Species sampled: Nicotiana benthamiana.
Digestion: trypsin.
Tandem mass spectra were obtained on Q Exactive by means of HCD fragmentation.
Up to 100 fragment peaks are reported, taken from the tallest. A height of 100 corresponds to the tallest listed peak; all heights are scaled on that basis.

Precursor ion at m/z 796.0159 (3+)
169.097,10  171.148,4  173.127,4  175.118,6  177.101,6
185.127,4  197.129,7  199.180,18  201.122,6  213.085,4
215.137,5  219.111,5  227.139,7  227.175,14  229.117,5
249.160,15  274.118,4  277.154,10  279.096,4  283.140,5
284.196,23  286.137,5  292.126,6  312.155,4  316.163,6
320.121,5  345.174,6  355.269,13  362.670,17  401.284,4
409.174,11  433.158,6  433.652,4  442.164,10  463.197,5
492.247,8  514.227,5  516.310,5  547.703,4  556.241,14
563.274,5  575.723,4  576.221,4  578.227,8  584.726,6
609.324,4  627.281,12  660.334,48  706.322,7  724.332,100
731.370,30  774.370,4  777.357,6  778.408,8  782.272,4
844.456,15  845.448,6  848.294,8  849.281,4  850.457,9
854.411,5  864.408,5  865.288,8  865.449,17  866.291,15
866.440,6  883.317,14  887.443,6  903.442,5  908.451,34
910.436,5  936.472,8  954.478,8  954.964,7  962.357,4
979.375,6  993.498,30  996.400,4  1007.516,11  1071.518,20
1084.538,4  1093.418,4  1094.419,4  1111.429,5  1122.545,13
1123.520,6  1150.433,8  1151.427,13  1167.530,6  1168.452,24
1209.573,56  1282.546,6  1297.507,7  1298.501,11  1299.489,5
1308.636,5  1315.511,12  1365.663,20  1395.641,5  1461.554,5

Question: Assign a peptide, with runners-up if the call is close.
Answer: QYNM[+15.9949]DNTLDGFYIAPAFM[+15.9949]DK
Certainty: near certain, 99%

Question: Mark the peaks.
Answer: [(724.332, "y6"), (660.334, "y6-CH4SO"), (908.451, "y8"), (731.370, "y7-CH4SO"), (1168.452, "b10"), (1071.518, "y9"), (362.670, "y6 2+"), (844.456, "y8-CH4SO"), (866.291, "b7-NH3"), (883.317, "b7"), (556.241, "y4"), (1151.427, "b10-NH3"), (1315.511, "b11"), (627.281, "y5"), (409.174, "y3"), (1298.501, "b11-NH3"), (1007.516, "y9-CH4SO"), (1150.433, "b10-H2O"), (578.227, "internal PAFM[+15.9949]D"), (492.247, "y4-CH4SO"), (706.322, "y6-H2O"), (1297.507, "b11-H2O"), (316.163, "internal PAF"), (777.357, "y7-H2O"), (292.126, "b2"), (345.174, "y3-CH4SO"), (979.375, "b8-NH3"), (1111.429, "b9"), (463.197, "internal PAFM[+15.9949]"), (320.121, "internal DGF"), (286.137, "internal LDG"), (1461.554, "b12-NH3"), (996.400, "b8"), (782.272, "b6"), (1094.419, "b9-NH3"), (1093.418, "b9-H2O"), (274.118, "b2-H2O")]

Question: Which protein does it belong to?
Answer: Ribulose bisphosphate carboxylase/oxygenase activase, chloroplastic (LOC107798764, A0A1S4AKW3, Nicotiana tabacum), residues 125 to 144.

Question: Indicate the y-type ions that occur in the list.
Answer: y3, y4, y5, y6, y8 and y9.

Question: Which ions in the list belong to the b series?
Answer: b2, b6, b7, b8, b9, b10 and b11.